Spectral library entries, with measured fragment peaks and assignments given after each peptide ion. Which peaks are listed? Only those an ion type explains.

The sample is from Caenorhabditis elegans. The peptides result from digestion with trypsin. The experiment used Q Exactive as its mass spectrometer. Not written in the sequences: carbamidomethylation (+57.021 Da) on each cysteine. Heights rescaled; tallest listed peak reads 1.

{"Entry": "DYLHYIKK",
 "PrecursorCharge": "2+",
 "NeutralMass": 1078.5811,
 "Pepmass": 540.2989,
 "ms2": [[129.1024,1.00,"y1-H2O"],[251.1022,0.68,"a2"],[86.0970,0.63,"imm(L/I)"],[147.1127,0.47,"y1"],[110.0716,0.45,"imm(H)"],[84.0814,0.44,"imm(K-NH3)"],[279.0972,0.29,"b2"],[688.4138,0.22,"y5"],[136.0757,0.20,"imm(Y)"],[805.3859,0.17,"b6"],[275.2078,0.11,"y2"],[414.2145,0.11,"internal-YLH"],[529.2418,0.10,"b4"],[692.2975,0.10,"b5"],[531.7877,0.09,"precursor-NH3++"],[482.7853,0.09,"y7++"],[551.3523,0.08,"y4"],[344.7112,0.07,"y5++"],[257.1964,0.06,"y2-H2O"],[801.4995,0.05,"y6"]]}
Confidence: 99%

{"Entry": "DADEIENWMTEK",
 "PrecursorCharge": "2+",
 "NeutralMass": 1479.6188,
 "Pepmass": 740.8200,
 "ms2": [[129.1023,1.00,"y1-H2O"],[937.4075,0.91,"y7"],[187.0709,0.73,"b2"],[302.0977,0.70,"b3"],[159.0761,0.66,"a2"],[431.1387,0.42,"b4"],[808.3644,0.36,"y6"],[1050.4940,0.36,"y8"],[508.2382,0.24,"y4"],[377.2037,0.23,"y3"],[403.1440,0.19,"a4"],[694.3282,0.19,"y5"]]}
Confidence: 99%